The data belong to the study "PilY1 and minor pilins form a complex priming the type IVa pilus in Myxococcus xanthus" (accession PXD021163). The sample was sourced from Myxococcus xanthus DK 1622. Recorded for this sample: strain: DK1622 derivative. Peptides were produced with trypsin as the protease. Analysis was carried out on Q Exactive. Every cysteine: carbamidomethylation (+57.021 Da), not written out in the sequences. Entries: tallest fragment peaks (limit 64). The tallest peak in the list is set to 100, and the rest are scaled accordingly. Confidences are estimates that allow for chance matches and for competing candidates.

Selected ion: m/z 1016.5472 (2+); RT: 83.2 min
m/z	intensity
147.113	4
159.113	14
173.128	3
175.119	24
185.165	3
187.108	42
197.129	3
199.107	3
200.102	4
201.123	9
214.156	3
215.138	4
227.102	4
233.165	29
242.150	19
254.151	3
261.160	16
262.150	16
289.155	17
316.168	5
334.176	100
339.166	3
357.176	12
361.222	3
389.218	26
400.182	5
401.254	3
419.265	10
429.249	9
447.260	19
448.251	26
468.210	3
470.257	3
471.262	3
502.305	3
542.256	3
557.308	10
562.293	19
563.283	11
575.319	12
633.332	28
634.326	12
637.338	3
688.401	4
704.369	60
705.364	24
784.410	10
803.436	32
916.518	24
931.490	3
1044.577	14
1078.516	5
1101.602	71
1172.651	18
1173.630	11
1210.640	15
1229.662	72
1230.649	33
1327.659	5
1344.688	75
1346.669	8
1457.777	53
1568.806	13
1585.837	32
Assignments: 159.113 = a2 | 175.119 = y1 | 187.108 = b2 | 214.156 = internal IQ-28 | 233.165 = internal FI-28 | 242.150 = internal IQ | 261.160 = internal FI | 262.150 = y2 | 316.168 = b3-18 | 334.176 = b3 | 357.176 = internal QLD | 361.222 = y3 | 389.218 = internal FIQ | 419.265 = a4 | 429.249 = b4-18 | 447.260 = b4 | 448.251 = y4 | 502.305 = internal FIQL | 557.308 = b5-18 | 562.293 = y5 | 575.319 = b5 | 633.332 = y6 | 688.401 = b6 | 704.369 = y7 | 784.410 = y16-18^2 | 803.436 = b7 | 916.518 = y9 | 931.490 = b9 | 1044.577 = y10 | 1101.602 = y11 | 1172.651 = y12 | 1229.662 = b12 | 1327.659 = y14-17 | 1344.688 = y14 | 1457.777 = y15 | 1568.806 = y16-17 | 1585.837 = y16
Potential peptides: {"SVFIQLDGAGQLVAANSVSR": "99%"}
PTMs: none
Monoisotopic mass: 2031.0749 Da
Intensity explained: 82%
Cleavages seen: 18 of 19
Source protein: Protein arginine N-methyltransferase domain-containing protein (MXAN_4412, Q1D440)
Location: 36-55
Protein's organism: Myxococcus xanthus
Order taken from the database: S1-V2